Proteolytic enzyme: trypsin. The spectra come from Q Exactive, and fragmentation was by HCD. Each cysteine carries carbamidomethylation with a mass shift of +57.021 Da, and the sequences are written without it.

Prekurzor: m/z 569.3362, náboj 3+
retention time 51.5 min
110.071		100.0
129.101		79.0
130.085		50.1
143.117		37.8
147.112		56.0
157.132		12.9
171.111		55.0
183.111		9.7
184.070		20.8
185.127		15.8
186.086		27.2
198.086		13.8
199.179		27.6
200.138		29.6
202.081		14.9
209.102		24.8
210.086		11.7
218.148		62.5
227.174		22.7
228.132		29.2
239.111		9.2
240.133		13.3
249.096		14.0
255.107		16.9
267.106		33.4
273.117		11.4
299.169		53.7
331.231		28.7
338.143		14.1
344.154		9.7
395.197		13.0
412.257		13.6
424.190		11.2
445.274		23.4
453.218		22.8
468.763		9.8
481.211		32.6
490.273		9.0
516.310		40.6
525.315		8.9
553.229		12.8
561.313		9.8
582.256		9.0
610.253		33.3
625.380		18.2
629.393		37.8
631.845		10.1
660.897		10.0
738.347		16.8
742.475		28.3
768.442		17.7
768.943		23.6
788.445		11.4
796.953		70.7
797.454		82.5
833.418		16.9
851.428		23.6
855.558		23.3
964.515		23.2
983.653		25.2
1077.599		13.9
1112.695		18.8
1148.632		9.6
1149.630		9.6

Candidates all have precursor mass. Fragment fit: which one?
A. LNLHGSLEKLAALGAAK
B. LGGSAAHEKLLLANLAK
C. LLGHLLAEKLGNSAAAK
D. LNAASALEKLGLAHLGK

B, peptide LGGSAAHEKLLLANLAK. Per candidate, the matched b and y ions number 4 for A, 19 for B, 4 for C and 6 for D.

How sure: almost certain, 99%
Annotated peaks: 110.071 -> H immonium, 797.454 -> y16++ iso1, 129.101 -> y1-H2O, 796.953 -> y16++, 218.148 -> y2, 147.112 -> y1, 171.111 -> b2, 299.169 -> internal LAN, 130.085 -> y1-NH3, 516.310 -> y5, 143.117 -> a2, 629.393 -> y6, 267.106 -> internal HE, 200.138 -> a3, 228.132 -> b3, 331.231 -> y3, 742.475 -> y7, 199.179 -> internal LL-CO, 186.086 -> internal AN, 983.653 -> y9, 209.102 -> internal AH, 851.428 -> b9, 768.943 -> y15++ iso1, 445.274 -> y4, 855.558 -> y8, 964.515 -> b10, 227.174 -> internal LL, 184.070 -> internal GGS-H2O, 1112.695 -> y10, 625.380 -> y11++, 768.442 -> y15++, 833.418 -> b9-H2O, 185.127 -> internal LA, 202.081 -> internal GGS, 338.143 -> internal AHE, 249.096 -> internal HE-H2O, 1077.599 -> b11, 157.132 -> internal LA-CO, 273.117 -> internal GGSA, 788.445 -> y16-NH3++, 660.897 -> y12++, 239.111 -> internal HE-CO